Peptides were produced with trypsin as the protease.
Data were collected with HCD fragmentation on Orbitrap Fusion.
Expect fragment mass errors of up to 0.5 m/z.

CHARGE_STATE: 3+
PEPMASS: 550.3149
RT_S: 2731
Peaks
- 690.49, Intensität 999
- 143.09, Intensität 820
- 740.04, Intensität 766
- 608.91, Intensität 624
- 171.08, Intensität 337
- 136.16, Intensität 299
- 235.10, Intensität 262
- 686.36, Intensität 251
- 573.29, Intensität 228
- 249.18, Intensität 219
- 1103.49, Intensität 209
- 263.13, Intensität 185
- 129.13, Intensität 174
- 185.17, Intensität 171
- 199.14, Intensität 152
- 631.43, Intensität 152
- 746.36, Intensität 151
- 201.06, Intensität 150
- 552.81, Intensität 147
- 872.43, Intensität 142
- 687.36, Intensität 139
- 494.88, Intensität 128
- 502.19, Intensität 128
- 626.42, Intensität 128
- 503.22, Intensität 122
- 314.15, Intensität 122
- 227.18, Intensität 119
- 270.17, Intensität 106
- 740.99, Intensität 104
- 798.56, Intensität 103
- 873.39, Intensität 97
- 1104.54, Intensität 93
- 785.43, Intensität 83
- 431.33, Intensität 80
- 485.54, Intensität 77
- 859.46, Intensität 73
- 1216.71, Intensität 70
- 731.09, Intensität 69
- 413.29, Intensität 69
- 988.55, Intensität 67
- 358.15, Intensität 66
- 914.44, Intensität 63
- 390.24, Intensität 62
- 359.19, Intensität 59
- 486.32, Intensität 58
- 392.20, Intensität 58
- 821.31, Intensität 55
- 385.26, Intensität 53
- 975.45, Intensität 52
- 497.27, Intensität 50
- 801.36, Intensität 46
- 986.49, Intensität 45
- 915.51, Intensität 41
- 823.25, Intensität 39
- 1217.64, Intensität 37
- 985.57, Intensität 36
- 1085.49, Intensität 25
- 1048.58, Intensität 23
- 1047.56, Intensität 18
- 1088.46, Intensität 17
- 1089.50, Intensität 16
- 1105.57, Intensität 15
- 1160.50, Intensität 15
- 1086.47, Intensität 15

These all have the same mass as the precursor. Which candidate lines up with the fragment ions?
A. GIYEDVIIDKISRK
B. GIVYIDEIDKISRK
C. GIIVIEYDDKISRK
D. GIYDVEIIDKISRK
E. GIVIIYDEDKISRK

Answer: B
Ion matches (b and y): 8 for A, 14 for B, 7 for C, 8 for D and 8 for E.

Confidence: near certain, 99%
Matched peaks:
y3: 390.24
y4: 503.22
y5: 631.43
y6: 746.36
y7: 859.46
y8: 988.55
y8²⁺: 494.88
y9: 1103.49
y10: 1216.71
y10²⁺: 608.91
y11²⁺: 690.49
y12²⁺: 740.04
b2: 171.08
b3: 270.17
y9-H2O: 1085.49
a2: 143.09
y9-H2O 13C: 1086.47
y9 13C: 1104.54
y10 13C: 1217.64